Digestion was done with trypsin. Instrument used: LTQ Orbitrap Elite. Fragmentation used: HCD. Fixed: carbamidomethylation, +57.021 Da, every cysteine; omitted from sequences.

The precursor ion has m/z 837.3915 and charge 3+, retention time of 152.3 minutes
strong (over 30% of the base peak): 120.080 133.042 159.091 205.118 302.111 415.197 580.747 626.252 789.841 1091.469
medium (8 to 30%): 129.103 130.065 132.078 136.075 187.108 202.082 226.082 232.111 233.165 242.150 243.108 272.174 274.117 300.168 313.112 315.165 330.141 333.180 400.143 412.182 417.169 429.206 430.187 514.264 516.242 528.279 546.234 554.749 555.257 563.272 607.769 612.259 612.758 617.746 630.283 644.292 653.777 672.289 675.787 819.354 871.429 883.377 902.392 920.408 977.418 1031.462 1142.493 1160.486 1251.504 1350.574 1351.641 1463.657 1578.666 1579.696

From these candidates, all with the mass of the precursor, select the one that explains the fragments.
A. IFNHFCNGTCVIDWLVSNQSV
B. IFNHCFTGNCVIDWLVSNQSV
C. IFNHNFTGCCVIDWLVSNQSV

B, sequence IFNHCFTGNCVIDWLVSNQSV. Matched fragment ions of the b and y series: 12 for A, 15 for B and 12 for C.

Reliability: 0.99
Fragment annotation: 205.118 y(2); 333.180 y(3); 672.289 b(5); 819.354 b(6); 920.408 b(7); 977.418 b(8); 1091.469 b(9); 546.234 b(9)^2; 1251.504 b(10); 626.252 b(10)^2; 1350.574 b(11); 675.787 b(11)^2; 1463.657 b(12); 1578.666 b(13); 789.841 b(13)^2; 187.108 y(2)-H2O; 315.165 y(3)-H2O; 429.206 y(4)-H2O; 430.187 y(4)-NH3; 516.242 y(5)-H2O; 902.392 b(7)-H2O; 617.746 b(10)-NH3^2; 233.165 a(2); 644.292 a(5); 202.082 int(SN); 243.108 int(NQ); 272.174 int(WL-CO); 274.117 int(DW-CO); 300.168 int(WL); 302.111 int(DW); 330.141 int(SNQ); 415.197 int(IDW); 417.169 int(SNQS); 514.264 int(VIDW); 528.279 int(IDWL); 120.080 F immonium; 133.042 C(cam) immonium; 159.091 W immonium